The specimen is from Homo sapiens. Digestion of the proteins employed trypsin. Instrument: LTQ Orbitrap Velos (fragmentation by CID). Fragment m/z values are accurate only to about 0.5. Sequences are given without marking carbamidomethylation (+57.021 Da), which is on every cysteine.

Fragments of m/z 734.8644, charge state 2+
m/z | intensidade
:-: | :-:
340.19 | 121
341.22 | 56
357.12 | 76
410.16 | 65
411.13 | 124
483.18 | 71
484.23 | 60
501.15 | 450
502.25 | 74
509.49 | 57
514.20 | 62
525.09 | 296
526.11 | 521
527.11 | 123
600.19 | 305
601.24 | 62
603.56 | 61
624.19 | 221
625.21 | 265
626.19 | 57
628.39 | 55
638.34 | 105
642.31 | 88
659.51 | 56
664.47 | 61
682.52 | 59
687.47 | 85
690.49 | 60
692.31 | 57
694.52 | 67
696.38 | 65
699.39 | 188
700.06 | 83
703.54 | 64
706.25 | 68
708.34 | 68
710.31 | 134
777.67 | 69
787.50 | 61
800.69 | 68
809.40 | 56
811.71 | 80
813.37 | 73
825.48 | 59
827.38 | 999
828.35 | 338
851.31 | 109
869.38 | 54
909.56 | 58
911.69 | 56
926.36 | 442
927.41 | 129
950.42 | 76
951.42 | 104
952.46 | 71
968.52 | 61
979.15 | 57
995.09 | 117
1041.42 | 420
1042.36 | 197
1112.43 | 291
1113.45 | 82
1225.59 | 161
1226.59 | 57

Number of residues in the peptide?
13 residues.

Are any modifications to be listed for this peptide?
Yes, it has a heavy SILAC label on K13.

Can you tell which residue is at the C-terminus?
K = lysine.

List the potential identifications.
{"QDLADVVQVCEGK(+8)": "99%"}

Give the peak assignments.
  340.19 b3-NH3
  357.12 b3
  410.16 b4-H2O
  411.13 b4-NH3
  483.18 y4-H2O
  501.15 y4
  502.25 y4 isotope
  525.09 b5-H2O
  526.11 b5-NH3
  527.11 b5-NH3 isotope
  600.19 y5
  601.24 y5 isotope
  624.19 b6-H2O
  625.21 b6-NH3
  626.19 b6-NH3 isotope
  642.31 b6
  710.31 y6-H2O
  809.40 y7-H2O
  827.38 y7
  828.35 y7 isotope
  851.31 b8-H2O
  869.38 b8
  926.36 y8
  927.41 y8 isotope
  950.42 b9-H2O
  951.42 b9-NH3
  952.46 b9-NH3 isotope
  968.52 b9
  1041.42 y9
  1042.36 y9 isotope
  1112.43 y10
  1113.45 y10 isotope
  1225.59 y11
  1226.59 y11 isotope

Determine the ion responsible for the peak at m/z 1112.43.
m/z 1112.43 corresponds to y10, i.e. the last 10 residues (ADVVQVCEGK), charge 1+.